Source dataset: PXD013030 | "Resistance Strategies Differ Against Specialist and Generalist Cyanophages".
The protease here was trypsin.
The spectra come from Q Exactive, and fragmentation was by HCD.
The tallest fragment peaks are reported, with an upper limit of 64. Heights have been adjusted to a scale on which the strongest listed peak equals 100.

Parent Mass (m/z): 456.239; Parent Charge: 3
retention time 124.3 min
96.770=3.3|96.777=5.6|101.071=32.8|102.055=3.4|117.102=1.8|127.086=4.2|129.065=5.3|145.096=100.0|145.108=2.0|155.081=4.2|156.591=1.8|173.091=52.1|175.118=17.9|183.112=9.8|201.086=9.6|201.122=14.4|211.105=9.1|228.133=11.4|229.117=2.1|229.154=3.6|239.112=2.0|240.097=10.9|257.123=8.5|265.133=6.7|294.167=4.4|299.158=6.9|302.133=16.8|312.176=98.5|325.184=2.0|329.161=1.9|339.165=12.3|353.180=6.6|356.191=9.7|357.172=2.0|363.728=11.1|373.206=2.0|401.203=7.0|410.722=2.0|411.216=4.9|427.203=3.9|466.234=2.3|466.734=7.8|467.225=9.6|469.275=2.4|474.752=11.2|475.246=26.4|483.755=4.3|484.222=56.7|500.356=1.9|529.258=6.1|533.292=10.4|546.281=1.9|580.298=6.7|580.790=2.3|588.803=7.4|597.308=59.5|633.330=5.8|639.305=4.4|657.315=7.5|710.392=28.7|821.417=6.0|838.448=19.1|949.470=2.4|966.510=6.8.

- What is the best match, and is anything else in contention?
  TAEVQQLLGDHR, near certain

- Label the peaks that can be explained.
  175.118: y1
312.176: y2
156.591: y2++
427.203: y3
484.222: y4
597.308: y5
299.158: y5++
710.392: y6
838.448: y7
966.510: y8
483.755: y8++
533.292: y9++
633.330: y11++
173.091: b2
302.133: b3
401.203: b4
529.258: b5
657.315: b6
294.167: y2-H2O
821.417: y7-NH3
410.722: y7-H2O++
411.216: y7-NH3++
949.470: y8-NH3
474.752: y8-H2O++
475.246: y8-NH3++
588.803: y10-H2O++
155.081: b2-H2O
639.305: b6-H2O
145.096: a2
373.206: a4
201.086: internal AE
201.122: internal EV-CO
211.105: internal EV-H2O
228.133: internal VQ
229.117: internal EV
257.123: internal QQ
339.165: internal EVQ-H2O
356.191: internal VQQ
357.172: internal EVQ
469.275: internal VQQL
101.071: imm(Q)
102.055: imm(E)

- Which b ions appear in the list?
  b2, b3, b4, b5 and b6.